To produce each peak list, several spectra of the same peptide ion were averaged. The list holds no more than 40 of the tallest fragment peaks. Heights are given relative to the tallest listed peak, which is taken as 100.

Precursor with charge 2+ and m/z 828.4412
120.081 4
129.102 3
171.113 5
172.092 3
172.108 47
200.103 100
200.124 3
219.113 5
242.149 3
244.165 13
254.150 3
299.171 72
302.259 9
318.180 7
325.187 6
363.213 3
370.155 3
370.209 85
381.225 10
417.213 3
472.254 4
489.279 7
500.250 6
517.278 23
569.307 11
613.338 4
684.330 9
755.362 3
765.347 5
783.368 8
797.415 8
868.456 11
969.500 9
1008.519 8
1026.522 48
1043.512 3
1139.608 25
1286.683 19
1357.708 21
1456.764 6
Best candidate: [+57.0215]-AAVAFLGTAIDSTHPK - 99%
Modified residues: carbamidomethylation on the N-terminus
Ion assignments: 120.08 = immonium F, 129.10 = y(1)-H2O, 171.11 = internal AV, 172.11 = a(2), 200.10 = b(2), 219.11 = internal AF, 242.15 = internal AVA, 244.17 = y(2), 299.17 = b(3), 318.18 = internal VAF, 363.21 = y(3)-H2O, 370.21 = b(4), 381.23 = y(3), 489.28 = a(5), 517.28 = b(5), 569.31 = y(5), 684.33 = y(6), 797.42 = y(7), 868.46 = y(8), 969.50 = y(9), 1008.52 = y(10)-H2O, 1026.52 = y(10), 1139.61 = y(11), 1286.68 = y(12), 1357.71 = y(13), 1456.76 = y(14)

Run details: Sample from Escherichia coli. Fragmentation technique: HCD.